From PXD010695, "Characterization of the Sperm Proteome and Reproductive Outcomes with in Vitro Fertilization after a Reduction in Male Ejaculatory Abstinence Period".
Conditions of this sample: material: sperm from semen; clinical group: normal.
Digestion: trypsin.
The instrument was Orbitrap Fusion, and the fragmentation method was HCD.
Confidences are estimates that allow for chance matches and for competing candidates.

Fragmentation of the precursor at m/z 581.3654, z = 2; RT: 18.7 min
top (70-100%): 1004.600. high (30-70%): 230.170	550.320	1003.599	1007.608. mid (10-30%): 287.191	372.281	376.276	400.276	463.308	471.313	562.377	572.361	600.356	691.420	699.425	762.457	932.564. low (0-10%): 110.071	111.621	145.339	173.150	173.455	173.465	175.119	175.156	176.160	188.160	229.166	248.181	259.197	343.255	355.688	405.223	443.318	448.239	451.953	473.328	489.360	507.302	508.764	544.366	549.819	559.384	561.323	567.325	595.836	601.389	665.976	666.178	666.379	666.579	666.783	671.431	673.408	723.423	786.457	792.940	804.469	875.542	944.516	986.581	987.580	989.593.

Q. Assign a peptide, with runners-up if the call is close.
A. (tmt)-GLAEVSK(tmt) [99%]

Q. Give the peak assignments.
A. cleaved tag at 230.170, b4 at 600.356, y5 at 762.457, y2 at 463.308, y1 at 376.276, b5 at 699.425, parent-H2O++ at 572.361, y3 at 562.377, b2 at 400.276, y4 at 691.420, b3 at 471.313, b1 at 287.191, a2 at 372.281, b6 at 786.457, y6 at 875.542, y3-H2O at 544.366, a5 at 671.431, a3 at 443.318, a1 at 259.197, y4-H2O at 673.408

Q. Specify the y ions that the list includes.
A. y1, y2, y3, y4, y5 and y6.